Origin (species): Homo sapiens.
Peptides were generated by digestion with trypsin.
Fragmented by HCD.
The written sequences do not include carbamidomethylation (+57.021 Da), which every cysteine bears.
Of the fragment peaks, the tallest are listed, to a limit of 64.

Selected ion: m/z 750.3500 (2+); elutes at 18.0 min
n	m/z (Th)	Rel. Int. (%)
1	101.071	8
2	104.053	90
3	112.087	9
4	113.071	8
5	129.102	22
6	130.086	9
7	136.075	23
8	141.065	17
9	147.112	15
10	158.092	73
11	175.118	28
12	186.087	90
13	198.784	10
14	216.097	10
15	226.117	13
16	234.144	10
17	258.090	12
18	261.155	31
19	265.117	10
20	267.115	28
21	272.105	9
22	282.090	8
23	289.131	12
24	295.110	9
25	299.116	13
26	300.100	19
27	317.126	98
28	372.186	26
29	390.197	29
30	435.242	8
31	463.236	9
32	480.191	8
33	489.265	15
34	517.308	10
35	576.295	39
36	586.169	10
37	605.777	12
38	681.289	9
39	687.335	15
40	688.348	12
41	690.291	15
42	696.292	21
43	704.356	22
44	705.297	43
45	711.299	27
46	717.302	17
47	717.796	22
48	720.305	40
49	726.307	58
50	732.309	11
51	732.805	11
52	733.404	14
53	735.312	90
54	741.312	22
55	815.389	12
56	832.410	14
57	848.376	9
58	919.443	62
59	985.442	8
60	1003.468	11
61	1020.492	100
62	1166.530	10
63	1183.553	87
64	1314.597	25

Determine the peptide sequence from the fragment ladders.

The precursor appears at m/z 750.3500 with charge 2+; its neutral mass is 1498.685 Da.

In the y series, reading runs from the C-terminus and begins at water plus a proton (19.018):
y1 147.112: +128.094 = K
y2 261.155: +114.043 = N
y3 390.197: +129.042 = E
y4 489.265: +99.068 = V
y5 576.295: +87.030 = S
y6 704.356: +128.061 = Q
y7 832.410: +128.054 = Q
y8 919.443: +87.033 = S
y9 1020.492: +101.049 = T
y10 1183.553: +163.061 = Y
y11 1314.597: +131.044 = M
Between the last y ion and the whole peptide (MH+): 185.10 = possibly A + N, or G + Q (order not shown)

b ladder, starting at 1.007 for a proton, read from the N-terminus:
b2 186.087: +185.080 = possibly A + N, or G + Q (order not shown)
b3 317.126: +131.039 = M
b4 480.191: +163.065 = Y

What the steps support is (185.080 Da)MYTSQQSVENK; they leave the rest open.

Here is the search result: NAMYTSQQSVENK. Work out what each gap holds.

Gap 185.080 -> NA (185.080)
Peptide mass: 1498.672 Da (calculated).

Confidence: 0.90
Peaks accounted for:
  147.112 y1
  261.155 y2
  390.197 y3
  489.265 y4
  576.295 y5
  704.356 y6
  832.410 y7
  919.443 y8
  1020.492 y9
  1183.553 y10
  1314.597 y11
  186.087 b2
  317.126 b3
  480.191 b4
  129.102 y1-H2O
  130.086 y1-NH3
  372.186 y3-H2O
  687.335 y6-NH3
  815.389 y7-NH3
  1003.468 y9-NH3
  1166.530 y10-NH3
  299.116 b3-H2O
  300.100 b3-NH3
  158.092 a2
  289.131 a3
  216.097 internal SQ
  265.117 internal YT
  267.115 internal MY-CO
  295.110 internal MY
  101.071 imm. Q
  104.053 imm. M
  136.075 imm. Y